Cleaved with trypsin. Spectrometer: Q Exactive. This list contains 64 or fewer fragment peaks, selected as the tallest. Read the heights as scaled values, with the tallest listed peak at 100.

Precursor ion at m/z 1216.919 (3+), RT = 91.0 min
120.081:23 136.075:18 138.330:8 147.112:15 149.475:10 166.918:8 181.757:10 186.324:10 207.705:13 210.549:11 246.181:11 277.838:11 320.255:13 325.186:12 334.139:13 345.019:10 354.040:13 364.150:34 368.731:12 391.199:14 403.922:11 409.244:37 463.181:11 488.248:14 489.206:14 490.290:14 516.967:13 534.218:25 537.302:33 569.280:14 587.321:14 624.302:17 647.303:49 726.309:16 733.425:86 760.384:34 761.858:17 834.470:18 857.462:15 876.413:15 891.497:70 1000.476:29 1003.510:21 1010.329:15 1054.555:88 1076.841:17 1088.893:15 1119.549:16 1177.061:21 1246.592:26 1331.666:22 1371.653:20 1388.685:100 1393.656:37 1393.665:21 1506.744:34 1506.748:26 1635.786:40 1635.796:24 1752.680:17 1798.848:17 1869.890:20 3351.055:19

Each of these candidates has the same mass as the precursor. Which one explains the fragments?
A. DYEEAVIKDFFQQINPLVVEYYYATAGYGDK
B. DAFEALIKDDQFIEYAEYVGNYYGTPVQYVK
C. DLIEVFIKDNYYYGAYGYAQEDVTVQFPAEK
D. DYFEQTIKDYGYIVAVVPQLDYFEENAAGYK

It's B: DAFEALIKDDQFIEYAEYVGNYYGTPVQYVK. Number of matched b and y ions: 1 for A, 22 for B, 2 for C and 1 for D.

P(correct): 0.99
Peaks accounted for: 120.081 immonium F, 136.075 immonium Y, 147.112 y1, 246.181 y2, 325.186 int. PVQ, 334.139 b3, 364.150 int. EYA, 391.199 int. VQY, 409.244 y3, 463.181 b4, 488.248 int. PVQY, 534.218 b5, 537.302 y4, 587.321 int. PVQYV, 647.303 b6, 733.425 y6, 760.384 b7, 834.470 y7, 891.497 y8, 1003.510 b9, 1054.555 y9, 1119.549 y19-H2O(2+), 1246.592 b11, 1331.666 y11, 1371.653 y12-NH3, 1388.685 y12, 1393.665 b12, 1506.748 b13, 1635.786 b14, 1798.848 b15, 1869.890 b16